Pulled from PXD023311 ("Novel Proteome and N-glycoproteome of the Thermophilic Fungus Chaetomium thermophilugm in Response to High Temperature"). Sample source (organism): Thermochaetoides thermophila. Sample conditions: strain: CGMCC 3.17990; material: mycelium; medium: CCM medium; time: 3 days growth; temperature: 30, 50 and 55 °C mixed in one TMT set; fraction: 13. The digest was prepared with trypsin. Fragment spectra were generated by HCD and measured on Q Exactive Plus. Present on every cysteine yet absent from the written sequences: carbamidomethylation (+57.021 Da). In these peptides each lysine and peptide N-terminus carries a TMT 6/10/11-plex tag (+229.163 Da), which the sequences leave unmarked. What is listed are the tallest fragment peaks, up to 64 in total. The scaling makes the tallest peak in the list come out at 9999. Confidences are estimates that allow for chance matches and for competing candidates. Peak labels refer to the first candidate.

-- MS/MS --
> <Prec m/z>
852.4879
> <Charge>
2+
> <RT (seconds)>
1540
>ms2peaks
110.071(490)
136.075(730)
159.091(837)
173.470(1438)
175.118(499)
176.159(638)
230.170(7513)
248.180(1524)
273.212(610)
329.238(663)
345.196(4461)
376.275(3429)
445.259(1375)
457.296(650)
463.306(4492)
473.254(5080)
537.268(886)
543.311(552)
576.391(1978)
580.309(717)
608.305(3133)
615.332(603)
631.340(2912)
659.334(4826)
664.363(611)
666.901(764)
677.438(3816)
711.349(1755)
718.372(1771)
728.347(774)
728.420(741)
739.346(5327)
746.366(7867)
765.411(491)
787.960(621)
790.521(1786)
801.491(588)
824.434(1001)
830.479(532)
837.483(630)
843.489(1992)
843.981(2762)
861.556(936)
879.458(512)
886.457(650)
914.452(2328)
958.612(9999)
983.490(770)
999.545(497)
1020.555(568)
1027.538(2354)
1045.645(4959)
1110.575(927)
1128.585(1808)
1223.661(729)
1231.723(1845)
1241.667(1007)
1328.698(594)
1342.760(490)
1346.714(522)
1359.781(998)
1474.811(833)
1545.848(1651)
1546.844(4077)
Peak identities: y1+ = 376.275, y2+ = 463.306, y3+ = 576.391, y4+ = 677.438, y5+ = 790.521, y6+ = 861.556, y7+ = 958.612, y8+ = 1045.645, y9+ = 1231.723, y10+ = 1359.781, b1+ = 345.196, b2+ = 473.254, b3+ = 659.334, b4+ = 746.366, b6+ = 914.452, b7+ = 1027.538, b8+ = 1128.585, b9+ = 1241.667, b10+ = 1328.698, y10-NH3+ = 1342.760, b8-H2O+ = 1110.575, b9-H2O+ = 1223.661, a2+ = 445.259, a3+ = 631.340, a4+ = 718.372, a6+ = 886.457, a7+ = 999.545, parent-H2O++ = 843.489, parent-NH3++ = 843.981, immonium W = 159.091, intact tag = 230.170
Peptide: DQWSPALTISK
Confidence in the match: very strong
Alternatives: none
Modified residues: only the fixed ones; Calculated monoisotopic mass: 1702.9660 Da; Error: -2.8 ppm; Bond coverage: 10 of 10; Source protein: Ubiquitin-conjugating enzyme E2-16 kDa (CTHT_0016670, G0S2B7); Measured neutral mass: 1702.961 Da; Residues the ladder does not order: none